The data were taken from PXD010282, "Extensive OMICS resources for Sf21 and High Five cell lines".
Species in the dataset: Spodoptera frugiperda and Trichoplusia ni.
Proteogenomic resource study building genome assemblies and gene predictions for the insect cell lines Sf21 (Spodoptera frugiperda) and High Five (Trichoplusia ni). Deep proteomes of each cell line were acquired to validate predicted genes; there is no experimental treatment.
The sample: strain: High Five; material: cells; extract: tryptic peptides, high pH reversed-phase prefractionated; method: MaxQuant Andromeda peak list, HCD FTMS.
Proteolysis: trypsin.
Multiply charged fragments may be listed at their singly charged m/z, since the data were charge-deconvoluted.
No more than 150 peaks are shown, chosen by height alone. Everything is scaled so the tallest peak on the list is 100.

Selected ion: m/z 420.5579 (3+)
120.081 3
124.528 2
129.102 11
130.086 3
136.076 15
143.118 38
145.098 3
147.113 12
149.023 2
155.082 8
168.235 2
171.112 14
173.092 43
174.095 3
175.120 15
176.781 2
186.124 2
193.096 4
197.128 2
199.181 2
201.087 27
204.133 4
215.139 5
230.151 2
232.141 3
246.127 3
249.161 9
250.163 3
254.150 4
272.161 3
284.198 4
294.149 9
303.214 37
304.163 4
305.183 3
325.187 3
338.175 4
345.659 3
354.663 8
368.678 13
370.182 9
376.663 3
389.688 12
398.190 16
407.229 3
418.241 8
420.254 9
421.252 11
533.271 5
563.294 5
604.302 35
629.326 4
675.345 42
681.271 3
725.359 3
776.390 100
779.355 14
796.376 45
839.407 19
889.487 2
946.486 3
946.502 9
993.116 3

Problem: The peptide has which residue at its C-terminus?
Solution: Arginine [R].

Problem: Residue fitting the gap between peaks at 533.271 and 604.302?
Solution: Gap 71.031: alanine (A), residue mass 71.037.

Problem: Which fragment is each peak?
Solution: y1 +R (175.120) | y2 +K (303.214) | y3 +D (418.241) | y4 +D (533.271) | y5 +A (604.302) | y6 +A (675.345) | y6^2+ (338.175) | y7 +T (776.390) | y8 +I (889.487) | y9 +G (946.502) | b2 +AE (201.087) | y5-NH3^2+ (294.149) | a2 (173.092) | int. LG-CO (143.118) | int. LG (171.112) | int. IT-H2O (197.128) | int. IT (215.139) | int. GIT-H2O (254.150) | int. GIT (272.161) | int. LGI (284.198) | a2 isotope (174.095)

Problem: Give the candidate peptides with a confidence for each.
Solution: AELGITAADDKR (firm, 99%)

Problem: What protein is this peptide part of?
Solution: Myotubularin-related protein 5 isoform X1 (LOC113500310, A0A7E5W9H4, Trichoplusia ni), residues 1534 to 1545.